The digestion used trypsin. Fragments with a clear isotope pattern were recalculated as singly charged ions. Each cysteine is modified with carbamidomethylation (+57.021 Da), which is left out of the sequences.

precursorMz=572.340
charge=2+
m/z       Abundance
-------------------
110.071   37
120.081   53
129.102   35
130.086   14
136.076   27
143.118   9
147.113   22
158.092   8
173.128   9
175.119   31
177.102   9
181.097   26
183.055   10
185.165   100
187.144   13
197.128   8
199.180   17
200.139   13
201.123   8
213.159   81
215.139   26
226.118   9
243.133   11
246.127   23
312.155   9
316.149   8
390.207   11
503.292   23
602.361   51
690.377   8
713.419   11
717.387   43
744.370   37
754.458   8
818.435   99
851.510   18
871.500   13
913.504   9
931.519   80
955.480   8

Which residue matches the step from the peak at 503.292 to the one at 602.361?
A difference of 99.069 is observed; it matches valine (V), residue mass 99.068.

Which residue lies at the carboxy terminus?
Arginine, written R.

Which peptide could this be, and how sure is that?
VLITDVLQSR
Reliability: 0.99
Competing matches: nothing close

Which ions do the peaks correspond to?
175.119 (y1) | 390.207 (y3) | 503.292 (y4) | 602.361 (y5) | 717.387 (y6) | 818.435 (y7) | 931.519 (y8) | 213.159 (b2) | 158.092 (y1-NH3) | 913.504 (y8-H2O) | 185.165 (a2) | 187.144 (internal IT-CO) | 197.128 (internal IT-H2O) | 215.139 (internal IT) | 316.149 (internal TDV)

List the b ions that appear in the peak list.
b2.